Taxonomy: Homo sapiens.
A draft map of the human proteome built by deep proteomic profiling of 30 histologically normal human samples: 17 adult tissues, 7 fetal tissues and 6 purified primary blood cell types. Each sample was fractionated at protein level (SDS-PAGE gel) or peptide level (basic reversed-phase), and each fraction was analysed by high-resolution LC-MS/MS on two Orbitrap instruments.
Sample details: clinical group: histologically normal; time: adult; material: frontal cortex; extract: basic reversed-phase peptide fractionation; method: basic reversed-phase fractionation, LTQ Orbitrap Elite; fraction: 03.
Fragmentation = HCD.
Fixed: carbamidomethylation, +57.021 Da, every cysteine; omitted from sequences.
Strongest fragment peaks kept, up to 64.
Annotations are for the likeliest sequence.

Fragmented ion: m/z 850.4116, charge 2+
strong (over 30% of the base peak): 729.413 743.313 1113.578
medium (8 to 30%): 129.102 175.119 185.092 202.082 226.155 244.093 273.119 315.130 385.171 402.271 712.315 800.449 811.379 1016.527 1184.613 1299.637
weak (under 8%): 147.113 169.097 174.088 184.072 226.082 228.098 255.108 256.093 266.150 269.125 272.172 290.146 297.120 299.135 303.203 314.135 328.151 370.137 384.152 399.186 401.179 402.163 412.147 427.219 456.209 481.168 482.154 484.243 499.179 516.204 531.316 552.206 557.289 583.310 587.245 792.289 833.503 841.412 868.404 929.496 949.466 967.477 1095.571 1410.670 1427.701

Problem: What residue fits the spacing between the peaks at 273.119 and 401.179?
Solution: The two peaks differ by 128.060; this matches glutamine (Q), residue mass 128.059.

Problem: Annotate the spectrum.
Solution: 147.113 is y1 +K; 303.203 is y3 +GV; 402.271 is y4 +V; 531.316 is y5 +E; 729.413 is y7 +PT; 800.449 is y8 +A; 929.496 is y9 +E; 1016.527 is y10 +S; 1113.578 is y11 +P; 557.289 is y11²⁺; 1184.613 is y12 +A; 1299.637 is y13 +D; 1427.701 is y14 +Q; 202.082 is b2 +NS; 273.119 is b3 +A; 401.179 is b4 +Q; 516.204 is b5 +D; 587.245 is b6 +A; 129.102 is y1-H2O; 1095.571 is y11-H2O; 1410.670 is y14-NH3; 184.072 is b2-H2O; 255.108 is b3-H2O; 256.093 is b3-NH3; 384.152 is b4-NH3; 499.179 is b5-NH3; 174.088 is a2; 841.412 is p-H2O²⁺; 169.097 is internal-AP; 185.092 is internal-PS; 244.093 is internal-QD; 314.135 is internal-PSE; 315.130 is internal-AQD; 328.151 is internal-PTE; 385.171 is internal-APSE; 399.186 is internal-EAPT; 402.163 is internal-SAQD; 427.219 is internal-PTEV; 484.243 is internal-PTEVG; 583.310 is internal-PTEVGV

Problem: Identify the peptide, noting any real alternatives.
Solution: NSAQDAPSEAPTEVGVK - 99%

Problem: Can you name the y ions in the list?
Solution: y1, y3, y4, y5, y7, y8, y9, y10, y11, y12, y13 and y14.

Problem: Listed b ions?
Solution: b2, b3, b4, b5 and b6.

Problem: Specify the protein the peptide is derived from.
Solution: Contactin-1 (CNTN1, Q12860), residues 802 to 818.

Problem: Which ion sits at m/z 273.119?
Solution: At m/z 273.119 the ion is b3, which denotes the first 3 residues (NSA), charge 1+.